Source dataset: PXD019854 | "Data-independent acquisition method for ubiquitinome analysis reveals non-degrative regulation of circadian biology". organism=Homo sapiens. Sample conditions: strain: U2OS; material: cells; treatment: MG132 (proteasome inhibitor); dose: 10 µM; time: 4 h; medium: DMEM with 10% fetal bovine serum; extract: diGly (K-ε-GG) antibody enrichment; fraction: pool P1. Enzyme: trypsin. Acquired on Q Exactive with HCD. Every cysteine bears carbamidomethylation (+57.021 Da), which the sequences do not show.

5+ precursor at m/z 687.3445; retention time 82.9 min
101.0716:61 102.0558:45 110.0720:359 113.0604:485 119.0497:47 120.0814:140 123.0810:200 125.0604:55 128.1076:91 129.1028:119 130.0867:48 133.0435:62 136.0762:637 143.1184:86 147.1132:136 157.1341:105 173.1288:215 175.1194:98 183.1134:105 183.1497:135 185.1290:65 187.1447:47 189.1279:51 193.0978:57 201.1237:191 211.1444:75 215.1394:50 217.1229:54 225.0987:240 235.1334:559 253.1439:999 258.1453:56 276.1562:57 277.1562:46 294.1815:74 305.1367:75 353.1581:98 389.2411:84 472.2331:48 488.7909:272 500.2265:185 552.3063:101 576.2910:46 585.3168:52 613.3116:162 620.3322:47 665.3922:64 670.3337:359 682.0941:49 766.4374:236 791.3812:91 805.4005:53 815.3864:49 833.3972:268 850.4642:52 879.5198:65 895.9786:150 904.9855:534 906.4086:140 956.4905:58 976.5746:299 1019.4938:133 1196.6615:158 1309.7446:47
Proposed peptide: VTALTQM[+15.9949]ESACVTIHEALK[+114.0429]TVIDSQTHYR
Posterior probability: 0.90
Elemental formula: C145H238N42O50S2
Monoisotopic mass: 3431.6813 Da
Precursor mass error: +1.4 ppm
Intensity explained: 23%
Bond coverage: 7 of 28
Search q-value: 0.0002
Protein match: Transmembrane emp24 domain-containing protein 3 (TMED3, Q9Y3Q3)
Residues: 134-162
Protein's organism: Homo sapiens
Residues whose order the peaks leave open: V1-T2, A3-I14, H15-V21, S24-Q25, T26-Y28
Annotation:
136.0762 → imm Y
110.0720 → imm H
173.1288 → a2
201.1237 → b2
906.4086 → y7
1019.4938 → y8
183.1134 → b2-H2O
175.1194 → y1
791.3812 → y6
133.0435 → imm C(cam)
101.0716 → imm Q
956.4905 → y15(2+)
576.2910 → y4
102.0558 → imm E